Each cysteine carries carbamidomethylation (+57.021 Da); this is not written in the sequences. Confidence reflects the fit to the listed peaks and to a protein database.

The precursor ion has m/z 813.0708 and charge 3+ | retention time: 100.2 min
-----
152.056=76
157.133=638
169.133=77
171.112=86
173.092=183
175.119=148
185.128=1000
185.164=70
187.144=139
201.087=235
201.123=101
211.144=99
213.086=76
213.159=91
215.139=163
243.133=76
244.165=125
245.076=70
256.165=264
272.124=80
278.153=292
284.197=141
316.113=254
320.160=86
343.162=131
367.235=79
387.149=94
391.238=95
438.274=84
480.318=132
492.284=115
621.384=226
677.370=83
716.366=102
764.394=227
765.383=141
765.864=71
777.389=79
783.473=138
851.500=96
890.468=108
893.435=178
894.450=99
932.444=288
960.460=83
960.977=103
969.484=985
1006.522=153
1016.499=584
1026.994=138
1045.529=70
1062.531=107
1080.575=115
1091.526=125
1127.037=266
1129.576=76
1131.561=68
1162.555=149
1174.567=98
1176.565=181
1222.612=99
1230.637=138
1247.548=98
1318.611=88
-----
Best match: LAAEDPSFRVETDIESGQTIMK - low, 50%; LAAEDPSFRVETDLESGQTIMK - low, 50%
Observed mass: 2436.191 Da
Identified fragments, taking the likeliest candidate:
| m/z | ion |
|---|---|
| 157.133 | a2 |
| 173.092 | internal AE-CO |
| 185.128 | b2 |
| 187.144 | internal TI-CO |
| 201.087 | internal AE |
| 213.086 | internal DP |
| 215.139 | internal TI |
| 243.133 | internal IE |
| 245.076 | internal ED |
| 256.165 | b3 |
| 272.124 | internal AAE |
| 278.153 | y2 |
| 316.113 | internal AED |
| 387.149 | internal AAED |
| 391.238 | y3 |
| 492.284 | y4 |
| 677.370 | y6 |
| 764.394 | y7 |
| 893.435 | y8 |
| 960.977 | y17-NH3++ |
| 969.484 | y17++ |
| 1006.522 | y9 |
| 1026.994 | y18++ |
| 1091.526 | y19++ |
| 1127.037 | y20++ |
| 1162.555 | y21++ |
Further peaks fit a co-eluting peptide: AVLLTLPAEGRLDTAS, charge 2, m/z 813.95; its peaks: b2 171.112, b3 284.197, y10 1016.499, y11 1129.576, y12 1230.637

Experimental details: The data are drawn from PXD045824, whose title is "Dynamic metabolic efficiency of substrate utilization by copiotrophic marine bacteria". The study's record names Alteromonas macleodii and Ruegeria pomeroyi DSS-3. Experimental condition: strain: DSS-3; material: cells; medium: glucose + acetate. The peptides come from proteins digested with trypsin. Instrument of acquisition: Orbitrap Fusion.